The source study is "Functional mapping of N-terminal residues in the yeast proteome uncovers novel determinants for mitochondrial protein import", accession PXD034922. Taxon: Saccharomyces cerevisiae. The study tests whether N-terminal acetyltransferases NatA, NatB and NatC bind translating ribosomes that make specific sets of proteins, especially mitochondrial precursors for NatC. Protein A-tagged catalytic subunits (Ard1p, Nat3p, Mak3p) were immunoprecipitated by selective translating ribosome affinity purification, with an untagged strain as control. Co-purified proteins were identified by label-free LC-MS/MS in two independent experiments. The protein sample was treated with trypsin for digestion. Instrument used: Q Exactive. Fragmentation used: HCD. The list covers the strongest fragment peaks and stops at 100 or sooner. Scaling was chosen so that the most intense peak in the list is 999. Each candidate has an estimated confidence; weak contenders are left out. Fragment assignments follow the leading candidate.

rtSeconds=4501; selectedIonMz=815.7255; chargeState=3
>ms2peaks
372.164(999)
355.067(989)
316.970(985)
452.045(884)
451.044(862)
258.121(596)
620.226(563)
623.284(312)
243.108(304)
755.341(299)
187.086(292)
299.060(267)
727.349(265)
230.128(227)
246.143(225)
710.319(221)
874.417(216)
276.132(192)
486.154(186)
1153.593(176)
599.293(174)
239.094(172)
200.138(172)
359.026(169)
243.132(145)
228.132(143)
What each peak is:
m/z 228.132: y(2)-H2O
m/z 230.128: a(2)
m/z 246.143: y(2)
m/z 258.121: b(2)
m/z 372.164: b(3)
m/z 599.293: b(5)
m/z 710.319: b(6)-NH3
m/z 727.349: b(6)
m/z 755.341: y(7)
m/z 874.417: b(7)
Sequence: AWNLNQFQIEADFIGHNSNIN
Match probability: 90%
Elemental formula: C109H157N31O34
Monoisotopic mass: 2444.1509 Da
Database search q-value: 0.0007
Source protein: Small ribosomal subunit protein RACK1 (ASC1, P38011)
Protein positions: 180-200
Termini: one end was not made by the enzyme